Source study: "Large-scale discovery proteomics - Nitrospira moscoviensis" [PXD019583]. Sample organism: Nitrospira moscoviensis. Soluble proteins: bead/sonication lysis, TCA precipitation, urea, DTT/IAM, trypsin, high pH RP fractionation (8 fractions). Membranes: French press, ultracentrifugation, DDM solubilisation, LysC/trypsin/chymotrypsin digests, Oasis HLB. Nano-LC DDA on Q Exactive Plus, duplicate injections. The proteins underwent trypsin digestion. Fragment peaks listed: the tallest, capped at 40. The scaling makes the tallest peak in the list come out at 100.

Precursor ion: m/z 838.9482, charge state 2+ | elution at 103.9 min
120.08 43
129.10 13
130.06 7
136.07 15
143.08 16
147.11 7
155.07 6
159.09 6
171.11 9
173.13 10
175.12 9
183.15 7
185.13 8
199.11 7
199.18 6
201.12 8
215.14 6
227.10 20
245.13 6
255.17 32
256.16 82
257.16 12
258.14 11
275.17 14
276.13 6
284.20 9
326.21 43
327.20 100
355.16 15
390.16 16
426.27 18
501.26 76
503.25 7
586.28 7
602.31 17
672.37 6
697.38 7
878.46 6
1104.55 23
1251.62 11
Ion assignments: {"147.11": "y1", "275.17": "y2", "501.26": "y4", "602.31": "y5", "878.46": "y7", "1104.55": "y9", "1251.62": "y10", "143.08": "b1", "256.16": "b2", "327.20": "b3", "426.27": "b4", "129.10": "y1-H2O", "258.14": "y2-NH3", "697.38": "y6-H2O", "171.11": "AV internal", "185.13": "LA internal", "199.11": "TP internal", "215.14": "LT internal", "227.10": "PE internal", "245.13": "FP internal", "284.20": "LAV internal", "355.16": "PEQ internal", "390.16": "PEY internal", "503.25": "PEYL internal", "120.08": "F immonium", "136.07": "Y immonium"}
Proposed sequence: [+43.0058]-VLAVFPEYLTPEQK, good
Mods: carbamylation on the N-terminus
Chemical formula: C79H121N17O23
Explained intensity: 77%
Neutral mass: 1675.882 Da
Residues the ladder does not order: P6-E7, Y8-L9, P11-E12